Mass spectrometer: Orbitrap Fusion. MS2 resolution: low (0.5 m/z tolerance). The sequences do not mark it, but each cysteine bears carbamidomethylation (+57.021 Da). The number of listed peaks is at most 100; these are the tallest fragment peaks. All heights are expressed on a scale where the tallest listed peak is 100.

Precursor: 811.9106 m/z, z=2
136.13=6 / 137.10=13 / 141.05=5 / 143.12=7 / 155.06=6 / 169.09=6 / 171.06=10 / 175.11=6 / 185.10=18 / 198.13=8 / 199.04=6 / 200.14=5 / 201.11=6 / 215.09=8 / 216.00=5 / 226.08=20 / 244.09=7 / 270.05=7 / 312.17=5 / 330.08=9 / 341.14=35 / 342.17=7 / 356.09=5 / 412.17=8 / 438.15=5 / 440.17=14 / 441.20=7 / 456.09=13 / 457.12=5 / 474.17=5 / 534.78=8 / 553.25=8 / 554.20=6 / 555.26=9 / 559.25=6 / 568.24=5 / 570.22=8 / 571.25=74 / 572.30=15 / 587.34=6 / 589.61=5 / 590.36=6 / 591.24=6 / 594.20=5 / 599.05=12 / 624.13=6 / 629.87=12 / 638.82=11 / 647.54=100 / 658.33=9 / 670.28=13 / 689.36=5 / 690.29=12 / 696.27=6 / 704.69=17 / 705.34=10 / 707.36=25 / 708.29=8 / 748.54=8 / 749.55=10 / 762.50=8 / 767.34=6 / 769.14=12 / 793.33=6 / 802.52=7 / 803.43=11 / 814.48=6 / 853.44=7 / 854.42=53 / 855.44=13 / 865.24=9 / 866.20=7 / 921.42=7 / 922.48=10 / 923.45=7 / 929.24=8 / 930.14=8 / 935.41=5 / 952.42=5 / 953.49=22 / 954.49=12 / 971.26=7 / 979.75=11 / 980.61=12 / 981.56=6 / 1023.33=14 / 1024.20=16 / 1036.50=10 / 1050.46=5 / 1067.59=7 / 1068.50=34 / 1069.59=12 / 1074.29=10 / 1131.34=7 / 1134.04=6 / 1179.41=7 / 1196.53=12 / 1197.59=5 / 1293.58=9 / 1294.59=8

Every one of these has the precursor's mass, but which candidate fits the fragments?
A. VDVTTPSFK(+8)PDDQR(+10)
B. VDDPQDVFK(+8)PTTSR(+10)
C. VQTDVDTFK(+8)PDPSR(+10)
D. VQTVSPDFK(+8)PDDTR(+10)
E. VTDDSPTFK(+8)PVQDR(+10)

Which one? B, VDDPQDVFK(+8)PTTSR(+10). Count of matched b and y ions: 6 for A, 19 for B, 8 for C, 7 for D and 5 for E.

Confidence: 99%
Labelled peaks: 185.10 y(1) | 474.17 y(4) | 571.25 y(5) | 707.36 y(6) | 854.42 y(7) | 953.49 y(8) | 1068.50 y(9) | 534.78 y(9)(2+) | 1196.53 y(10) | 599.05 y(10)(2+) | 1293.58 y(11) | 647.54 y(11)(2+) | 705.34 y(12)(2+) | 762.50 y(13)(2+) | 215.09 b(2) | 330.08 b(3) | 555.26 b(5) | 670.28 b(6) | 769.14 b(7) | 356.09 y(3)-NH3 | 456.09 y(4)-H2O | 553.25 y(5)-H2O | 689.36 y(6)-H2O | 690.29 y(6)-NH3 | 935.41 y(8)-H2O | 1050.46 y(9)-H2O | 312.17 b(3)-H2O | 572.30 y(5) iso1 | 708.29 y(6) iso1 | 855.44 y(7) iso1 | 954.49 y(8) iso1 | 1069.59 y(9) iso1 | 1197.59 y(10) iso1 | 1294.59 y(11) iso1